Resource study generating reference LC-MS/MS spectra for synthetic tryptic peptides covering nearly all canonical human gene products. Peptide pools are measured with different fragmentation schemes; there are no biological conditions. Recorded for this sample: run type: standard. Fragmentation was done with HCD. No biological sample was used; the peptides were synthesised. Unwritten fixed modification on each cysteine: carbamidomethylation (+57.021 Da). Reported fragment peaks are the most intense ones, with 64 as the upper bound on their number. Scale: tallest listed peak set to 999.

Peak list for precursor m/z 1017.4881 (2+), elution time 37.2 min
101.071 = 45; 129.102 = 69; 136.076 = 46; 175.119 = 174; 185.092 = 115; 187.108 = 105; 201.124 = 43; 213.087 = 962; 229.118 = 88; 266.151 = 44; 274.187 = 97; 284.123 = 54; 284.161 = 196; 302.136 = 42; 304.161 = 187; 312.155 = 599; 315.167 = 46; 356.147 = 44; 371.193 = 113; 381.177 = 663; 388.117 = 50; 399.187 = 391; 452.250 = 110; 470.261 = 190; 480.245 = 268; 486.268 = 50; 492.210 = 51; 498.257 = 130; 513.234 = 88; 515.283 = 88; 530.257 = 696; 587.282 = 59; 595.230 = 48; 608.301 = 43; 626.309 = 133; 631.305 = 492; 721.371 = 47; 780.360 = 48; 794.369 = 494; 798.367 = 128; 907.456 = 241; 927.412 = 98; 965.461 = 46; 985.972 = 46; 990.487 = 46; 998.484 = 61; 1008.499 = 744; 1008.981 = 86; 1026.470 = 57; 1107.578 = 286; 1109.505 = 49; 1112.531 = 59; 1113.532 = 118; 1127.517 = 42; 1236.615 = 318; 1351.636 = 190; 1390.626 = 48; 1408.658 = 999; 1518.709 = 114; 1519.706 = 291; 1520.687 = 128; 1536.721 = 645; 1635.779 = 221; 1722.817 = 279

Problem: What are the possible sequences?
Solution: PDVSVQGDEVTLYTPEER
Assignment confidence: secure

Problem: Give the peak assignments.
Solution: 175.119 y1, 304.161 y2, 530.257 y4, 631.305 y5, 794.369 y6, 907.456 y7, 1008.499 y8, 1107.578 y9, 1236.615 y10, 1351.636 y11, 1408.658 y12, 1536.721 y13, 1635.779 y14, 1722.817 y15, 213.087 b2, 312.155 b3, 399.187 b4, 498.257 b5, 626.309 b6, 798.367 b8, 927.412 b9, 1026.470 b10, 1127.517 b11, 513.234 y4-NH3, 990.487 y8-H2O, 1518.709 y13-H2O, 1519.706 y13-NH3, 381.177 b4-H2O, 480.245 b5-H2O, 608.301 b6-H2O, 780.360 b8-H2O, 1109.505 b11-H2O, 185.092 a2, 284.161 a3, 371.193 a4, 470.261 a5, 998.484 a10, 1008.981 parent-NH3++, 187.108 internal-VS, 201.124 internal-VT, 229.118 internal-EV, 284.123 internal-DVS-H2O, 302.136 internal-DVS, 315.167 internal-SVQ, 356.147 internal-PEE, 101.071 imm. Q, 136.076 imm. Y

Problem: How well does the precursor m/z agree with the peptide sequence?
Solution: The calculated value is m/z 1017.4867, and the resulting error is +1.3 ppm.